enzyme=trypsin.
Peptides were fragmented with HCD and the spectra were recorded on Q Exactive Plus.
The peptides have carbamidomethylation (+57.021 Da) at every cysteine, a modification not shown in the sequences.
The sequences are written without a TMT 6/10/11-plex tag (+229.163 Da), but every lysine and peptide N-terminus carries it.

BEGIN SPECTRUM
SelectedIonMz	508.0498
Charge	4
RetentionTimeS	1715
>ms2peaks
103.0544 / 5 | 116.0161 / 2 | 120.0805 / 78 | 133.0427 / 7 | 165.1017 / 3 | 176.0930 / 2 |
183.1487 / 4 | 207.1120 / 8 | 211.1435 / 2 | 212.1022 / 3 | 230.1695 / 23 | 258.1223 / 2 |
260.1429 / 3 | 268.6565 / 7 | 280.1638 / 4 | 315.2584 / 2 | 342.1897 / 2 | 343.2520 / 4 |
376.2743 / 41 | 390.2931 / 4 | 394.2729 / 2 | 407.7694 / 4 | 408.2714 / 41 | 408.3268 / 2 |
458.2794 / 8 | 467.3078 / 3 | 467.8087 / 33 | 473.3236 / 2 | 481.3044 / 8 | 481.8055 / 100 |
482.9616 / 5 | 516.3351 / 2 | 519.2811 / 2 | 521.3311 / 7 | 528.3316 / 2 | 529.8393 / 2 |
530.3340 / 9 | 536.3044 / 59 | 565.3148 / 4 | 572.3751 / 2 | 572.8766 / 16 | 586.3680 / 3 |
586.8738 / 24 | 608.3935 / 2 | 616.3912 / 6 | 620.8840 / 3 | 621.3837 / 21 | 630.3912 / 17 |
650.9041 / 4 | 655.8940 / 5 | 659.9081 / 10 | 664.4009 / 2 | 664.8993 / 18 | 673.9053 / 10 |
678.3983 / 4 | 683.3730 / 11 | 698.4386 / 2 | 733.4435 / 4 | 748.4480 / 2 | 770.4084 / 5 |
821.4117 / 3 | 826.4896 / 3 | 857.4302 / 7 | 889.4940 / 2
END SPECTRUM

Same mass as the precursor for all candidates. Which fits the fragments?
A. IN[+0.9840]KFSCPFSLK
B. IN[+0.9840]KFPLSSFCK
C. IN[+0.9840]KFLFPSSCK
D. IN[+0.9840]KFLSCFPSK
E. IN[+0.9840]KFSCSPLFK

IN[+0.9840]KFPLSSFCK, option B.

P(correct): 99%
Peak identities: {"y1": 376.2743, "y2": 536.3044, "y2 2+": 268.6565, "y3": 683.3730, "y3 2+": 342.1897, "y4": 770.4084, "y5": 857.4302, "b1": 343.2520, "b2": 458.2794, "b3 2+": 408.2714, "b4 2+": 481.8055, "b5 2+": 530.3340, "b6 2+": 586.8738, "b7 2+": 630.3912, "b8 2+": 673.9053, "y2-NH3": 519.2811, "y2-NH3 2+": 260.1429, "b5-H2O 2+": 521.3311, "b7-H2O 2+": 621.3837, "b8-H2O 2+": 664.8993, "a1": 315.2584, "int. PL-CO": 183.1487, "int. PL": 211.1435, "imm F": 120.0805, "imm C(cam)": 133.0427, "whole tag": 230.1695}